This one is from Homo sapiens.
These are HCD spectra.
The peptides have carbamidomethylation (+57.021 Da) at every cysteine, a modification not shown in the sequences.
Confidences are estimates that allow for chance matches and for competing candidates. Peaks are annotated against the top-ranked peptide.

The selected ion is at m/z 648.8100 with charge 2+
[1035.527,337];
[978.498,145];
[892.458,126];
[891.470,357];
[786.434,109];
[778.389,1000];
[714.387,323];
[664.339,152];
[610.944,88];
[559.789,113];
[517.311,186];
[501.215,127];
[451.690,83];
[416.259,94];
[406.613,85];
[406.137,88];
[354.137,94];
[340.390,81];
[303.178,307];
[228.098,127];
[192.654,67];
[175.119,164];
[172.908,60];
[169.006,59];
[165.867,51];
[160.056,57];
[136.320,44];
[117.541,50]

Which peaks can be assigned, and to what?
778.389	y6
891.470	y7
1035.527	y9
714.387	y6-CH4SO
303.178	y2
517.311	y4
175.119	y1
664.339	y5
978.498	y8
501.215	b5-H2O
559.789	y10-H2O²⁺
416.259	y3
406.137	b4

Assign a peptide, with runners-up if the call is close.
CTGSLNM[Oxidation]TLQR, probability 0.90